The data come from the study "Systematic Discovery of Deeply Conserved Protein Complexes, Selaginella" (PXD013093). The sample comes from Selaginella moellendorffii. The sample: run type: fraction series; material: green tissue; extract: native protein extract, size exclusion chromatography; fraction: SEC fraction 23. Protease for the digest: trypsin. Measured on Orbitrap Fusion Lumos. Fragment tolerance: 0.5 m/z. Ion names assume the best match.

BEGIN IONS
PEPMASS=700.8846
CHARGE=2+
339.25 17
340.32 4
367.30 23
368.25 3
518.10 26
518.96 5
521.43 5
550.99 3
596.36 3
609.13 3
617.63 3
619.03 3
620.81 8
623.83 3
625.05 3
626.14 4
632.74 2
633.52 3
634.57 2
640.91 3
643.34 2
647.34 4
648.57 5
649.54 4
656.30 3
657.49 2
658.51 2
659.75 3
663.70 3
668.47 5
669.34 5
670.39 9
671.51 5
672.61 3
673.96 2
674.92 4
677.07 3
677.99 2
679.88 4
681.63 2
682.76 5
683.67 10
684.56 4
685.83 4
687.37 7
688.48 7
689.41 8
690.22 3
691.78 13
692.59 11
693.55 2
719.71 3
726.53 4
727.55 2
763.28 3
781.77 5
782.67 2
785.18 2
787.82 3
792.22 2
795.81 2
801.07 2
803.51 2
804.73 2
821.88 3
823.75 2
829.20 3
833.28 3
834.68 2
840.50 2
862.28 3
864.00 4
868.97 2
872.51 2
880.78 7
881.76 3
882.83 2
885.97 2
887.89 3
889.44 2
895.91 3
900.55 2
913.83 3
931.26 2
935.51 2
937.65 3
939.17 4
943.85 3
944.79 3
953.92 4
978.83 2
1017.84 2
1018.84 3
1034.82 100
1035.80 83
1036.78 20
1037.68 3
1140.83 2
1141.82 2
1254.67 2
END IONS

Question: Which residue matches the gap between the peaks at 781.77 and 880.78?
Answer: A residue mass of 99.07, that of valine (V), matches the observed gap of 99.01.

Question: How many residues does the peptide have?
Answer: Peptide length = 13 residues.

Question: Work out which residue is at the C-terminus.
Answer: K, lysine.

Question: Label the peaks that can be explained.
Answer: 1034.82 = y(9) | 1035.80 = y(9) isotope | 518.10 = y(9)^2+ | 367.30 = b(4) | 339.25 = a(4) | 620.81 = y(5) | 880.78 = b(9) | 781.77 = b(8) | 719.71 = y(6) | 368.25 = b(4) isotope | 881.76 = b(9) isotope | 1017.84 = y(9)-17 | 1140.83 = b(11) | 782.67 = b(8) isotope

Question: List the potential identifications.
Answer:
#1 [-17.0265]-QVGVPSMVVFLNK (prob. 99%)

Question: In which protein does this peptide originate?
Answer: Elongation factor Tu (SELMODRAFT_236411, D8T8L9), residues 121 to 133 (not unique: other genes encoding it, 1).

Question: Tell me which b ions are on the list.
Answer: b4, b8, b9 and b11.

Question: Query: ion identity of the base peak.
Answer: At m/z 1034.82: y(9), corresponding to the last 9 residues (PSMVVFLNK), charge 1+.